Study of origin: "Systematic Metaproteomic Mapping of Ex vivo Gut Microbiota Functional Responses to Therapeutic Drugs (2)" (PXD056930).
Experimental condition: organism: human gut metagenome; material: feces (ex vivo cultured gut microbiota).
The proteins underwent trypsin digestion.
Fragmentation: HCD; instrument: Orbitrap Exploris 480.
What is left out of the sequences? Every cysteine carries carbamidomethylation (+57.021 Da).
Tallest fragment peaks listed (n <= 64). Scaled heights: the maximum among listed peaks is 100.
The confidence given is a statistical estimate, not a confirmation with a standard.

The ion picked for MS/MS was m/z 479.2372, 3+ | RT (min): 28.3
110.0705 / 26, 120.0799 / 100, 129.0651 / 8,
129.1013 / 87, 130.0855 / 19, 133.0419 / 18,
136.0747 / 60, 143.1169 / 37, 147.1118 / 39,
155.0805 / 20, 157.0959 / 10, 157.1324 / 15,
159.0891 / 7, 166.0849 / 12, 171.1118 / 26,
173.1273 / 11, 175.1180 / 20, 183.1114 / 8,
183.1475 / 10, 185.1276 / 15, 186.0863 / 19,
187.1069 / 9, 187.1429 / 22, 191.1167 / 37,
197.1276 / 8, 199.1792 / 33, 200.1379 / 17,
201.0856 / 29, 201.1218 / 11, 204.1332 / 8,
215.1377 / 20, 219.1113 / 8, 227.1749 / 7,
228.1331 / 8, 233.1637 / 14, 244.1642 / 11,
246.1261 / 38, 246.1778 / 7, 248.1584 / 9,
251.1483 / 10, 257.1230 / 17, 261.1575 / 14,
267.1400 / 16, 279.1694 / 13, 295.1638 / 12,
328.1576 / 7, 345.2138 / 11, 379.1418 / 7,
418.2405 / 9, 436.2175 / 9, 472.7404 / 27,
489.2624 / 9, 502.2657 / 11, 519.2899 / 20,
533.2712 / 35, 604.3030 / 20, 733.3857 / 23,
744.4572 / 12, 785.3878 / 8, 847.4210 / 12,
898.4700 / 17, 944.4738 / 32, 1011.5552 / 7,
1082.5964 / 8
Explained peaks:
147.1118  y(1)
418.2405  y(3)
533.2712  y(4)
267.1400  y(4) 2+
604.3030  y(5)
847.4210  y(8)
944.4738  y(9)
472.7404  y(9) 2+
219.1113  b(2)
379.1418  b(3)
129.1013  y(1)-H2O
130.0855  y(1)-NH3
191.1167  a(2)
120.0799  imm(F)
133.0419  imm(C(cam))
Matches:
- AFCIPGSVADDRK (confidence 0.99)
Monoisotopic mass: 1434.6925 Da; Mass error: -1.9 ppm; Bond coverage: 8 of 12; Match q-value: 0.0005; Precursor neutral mass: 1434.690 Da; Peptide ends: one end was not made by the enzyme; Residues whose order the peaks leave open: A1-F2, G6-V8, D11-R12